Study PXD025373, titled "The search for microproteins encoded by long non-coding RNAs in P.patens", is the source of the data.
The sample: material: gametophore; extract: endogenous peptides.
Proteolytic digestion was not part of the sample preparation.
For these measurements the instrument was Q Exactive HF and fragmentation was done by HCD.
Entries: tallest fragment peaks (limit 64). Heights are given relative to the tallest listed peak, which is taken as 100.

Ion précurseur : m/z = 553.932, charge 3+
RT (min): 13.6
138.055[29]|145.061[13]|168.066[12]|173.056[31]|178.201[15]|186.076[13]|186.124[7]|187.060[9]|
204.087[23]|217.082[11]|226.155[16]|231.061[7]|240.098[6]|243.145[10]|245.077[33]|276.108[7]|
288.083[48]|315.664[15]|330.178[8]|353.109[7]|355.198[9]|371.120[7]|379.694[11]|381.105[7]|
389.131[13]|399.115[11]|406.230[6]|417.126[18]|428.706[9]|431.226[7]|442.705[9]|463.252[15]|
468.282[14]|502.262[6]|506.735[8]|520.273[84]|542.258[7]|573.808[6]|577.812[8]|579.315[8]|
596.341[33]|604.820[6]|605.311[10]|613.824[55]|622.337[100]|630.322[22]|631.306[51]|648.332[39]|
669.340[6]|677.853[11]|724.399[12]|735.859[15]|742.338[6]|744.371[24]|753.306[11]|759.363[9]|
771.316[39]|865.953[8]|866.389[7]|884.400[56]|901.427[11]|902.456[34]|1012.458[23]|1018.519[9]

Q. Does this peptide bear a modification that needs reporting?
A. No, none.

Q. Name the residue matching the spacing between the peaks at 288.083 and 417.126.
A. The peaks are 129.043 apart, matching glutamate (E) with residue mass 129.043.

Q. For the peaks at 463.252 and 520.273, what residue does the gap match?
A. They sit 57.021 apart, and that matches glycine (G) (residue mass 57.021).

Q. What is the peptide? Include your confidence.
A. {"GDDEPKELQQGGKSTA": 0.99}

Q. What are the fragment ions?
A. 145.061 (a(2)) | 173.056 (b(2)) | 186.124 (internal GK) | 217.082 (internal DE-28) | 226.155 (internal PK) | 231.061 (internal DD) | 243.145 (internal GGK) | 245.077 (internal DE) | 288.083 (b(3)) | 315.664 (y(7)-18^2) | 330.178 (internal GGKS) | 355.198 (internal EPK) | 379.694 (y(8)-18^2) | 389.131 (a(4)) | 399.115 (b(4)-18) | 406.230 (y(4)) | 417.126 (b(4)) | 442.705 (b(8)^2) | 463.252 (y(5)) | 468.282 (internal PKEL) | 502.262 (y(6)-18) | 506.735 (b(9)^2) | 520.273 (y(6)) | 573.808 (y(11)^2) | 596.341 (internal PKELQ) | 613.824 (y(12)-17^2) | 622.337 (y(12)^2) | 630.322 (y(7)-18) | 631.306 (y(7)-17) | 648.332 (y(7)) | 677.853 (y(13)-18^2) | 724.399 (internal PKELQQ) | 735.859 (y(14)-17^2) | 744.371 (y(14)^2) | 753.306 (b(7)-18) | 759.363 (y(8)-17) | 771.316 (b(7)) | 866.389 (b(8)-18) | 884.400 (b(8)) | 1012.458 (b(9)) | 1018.519 (y(10))

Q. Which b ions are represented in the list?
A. b2, b3, b4, b7, b8 and b9.

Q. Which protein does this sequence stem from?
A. Uncharacterized protein (PHYPA_013642, A0A2K1JYC3), residues 69 to 84.